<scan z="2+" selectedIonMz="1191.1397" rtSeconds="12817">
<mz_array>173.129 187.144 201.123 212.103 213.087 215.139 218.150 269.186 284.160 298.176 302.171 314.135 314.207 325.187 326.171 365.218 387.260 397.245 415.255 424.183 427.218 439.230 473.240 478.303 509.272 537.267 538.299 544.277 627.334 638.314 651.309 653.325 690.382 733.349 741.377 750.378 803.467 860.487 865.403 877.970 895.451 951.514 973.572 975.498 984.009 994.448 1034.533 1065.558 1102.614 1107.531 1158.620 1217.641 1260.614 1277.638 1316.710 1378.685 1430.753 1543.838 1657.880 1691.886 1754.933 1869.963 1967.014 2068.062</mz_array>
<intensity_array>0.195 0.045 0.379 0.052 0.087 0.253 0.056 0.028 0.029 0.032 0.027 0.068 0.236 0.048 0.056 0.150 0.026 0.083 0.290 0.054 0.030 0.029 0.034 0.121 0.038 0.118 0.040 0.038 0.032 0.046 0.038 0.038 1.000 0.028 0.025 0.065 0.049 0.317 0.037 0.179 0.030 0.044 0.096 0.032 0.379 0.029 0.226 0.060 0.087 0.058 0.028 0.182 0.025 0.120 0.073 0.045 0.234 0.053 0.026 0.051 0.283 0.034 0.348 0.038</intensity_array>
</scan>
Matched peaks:
218.15	y2 +AK
365.22	y3 +F
478.30	y4 +I
690.38	y6 +PD
803.47	y7 +I
860.49	y8 +G
973.57	y9 +I
1102.61	y10 +E
1217.64	y11 +D
1316.71	y12 +V
1430.75	y13 +N
1543.84	y14 +I
1657.88	y15 +N
1754.93	y16 +P
877.97	y16²⁺
1869.96	y17 +D
1967.01	y18 +P
984.01	y18²⁺
2068.06	y19 +T
1034.53	y19²⁺
201.12	b2 +TV
314.21	b3 +I
415.26	b4 +T
627.33	b6 +PD
951.51	b9 +PNI
1065.56	b10 +N
1691.89	b16
975.50	y18-NH3²⁺
397.25	b4-H2O
173.13	a2
387.26	a4
187.14	int. IT-CO
212.10	int. PN
213.09	int. PD
215.14	int. IT
314.14	int. TPD
325.19	int. PNI
326.17	int. IPD
424.18	int. PDPN
427.22	int. ITPD
439.23	int. PNIN
473.24	int. PDIF
537.27	int. PDPNI
538.30	int. PNINV
544.28	int. PDIFA
651.31	int. PDPNIN
653.33	int. PNINVD
ID: TVITPDPNINVDEIGIPDIFAK
Probability correct: 90%
Calculated mass: 2380.2526 Da; Error: +5.1 ppm; Bond coverage: 18 of 21; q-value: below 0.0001; Protein match: DNA-directed RNA polymerase I subunit RPA1 (RpI1, P91875); Observed mass: 2380.265 Da; Residues the ladder does not order: T1-V2, P17-D18, A21-K22

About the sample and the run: Sample origin: Drosophila melanogaster. Experimental condition: strain: S2R+; material: cells; genotype: control knockdown (lacZ dsRNA). Digestion: trypsin. Recorded with HCD fragmentation (instrument: Q Exactive Plus).